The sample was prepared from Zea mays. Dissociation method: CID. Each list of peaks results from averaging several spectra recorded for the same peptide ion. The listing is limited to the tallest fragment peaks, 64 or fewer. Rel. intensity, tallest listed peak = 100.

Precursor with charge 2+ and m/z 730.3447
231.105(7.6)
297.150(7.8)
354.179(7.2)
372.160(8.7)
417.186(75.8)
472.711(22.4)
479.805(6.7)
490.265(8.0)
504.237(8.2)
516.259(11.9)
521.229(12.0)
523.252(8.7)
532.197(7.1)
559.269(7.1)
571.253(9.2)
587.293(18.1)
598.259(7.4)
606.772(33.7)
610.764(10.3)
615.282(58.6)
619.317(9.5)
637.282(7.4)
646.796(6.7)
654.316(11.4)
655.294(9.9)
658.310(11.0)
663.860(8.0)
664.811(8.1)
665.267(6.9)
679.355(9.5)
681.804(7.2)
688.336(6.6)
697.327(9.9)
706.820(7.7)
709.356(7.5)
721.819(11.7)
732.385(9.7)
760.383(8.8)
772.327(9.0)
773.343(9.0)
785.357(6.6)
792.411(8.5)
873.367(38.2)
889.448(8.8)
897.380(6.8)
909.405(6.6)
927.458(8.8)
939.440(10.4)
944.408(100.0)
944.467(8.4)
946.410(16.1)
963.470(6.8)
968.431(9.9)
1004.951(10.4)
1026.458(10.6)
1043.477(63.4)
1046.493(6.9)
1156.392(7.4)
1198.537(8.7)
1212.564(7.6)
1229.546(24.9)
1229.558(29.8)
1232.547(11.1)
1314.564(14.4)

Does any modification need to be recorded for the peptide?
No, there is none to report.

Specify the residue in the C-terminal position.
K, lysine.

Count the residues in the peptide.
It contains 12 residues.

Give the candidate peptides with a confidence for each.
1. MVWVATNHMQDK - 99%

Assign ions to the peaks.
- 417.186: b3+
- 472.711: y8++
- 516.259: b4+
- 521.229: y4+
- 587.293: b5+
- 606.772: y10-NH3++
- 615.282: y10++
- 664.811: y11++
- 688.336: b6+
- 721.819: precursor-NH3++
- 772.327: y6+
- 773.343: y6+ M+1
- 785.357: b7-NH3+
- 873.367: y7+
- 939.440: b8+
- 944.408: y8+
- 1026.458: y9-NH3+
- 1043.477: y9+
- 1198.537: b10+
- 1229.558: y10+

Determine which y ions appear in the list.
y4, y6, y7, y8, y9, y10 and y11.

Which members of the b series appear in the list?
b3, b4, b5, b6, b8 and b10.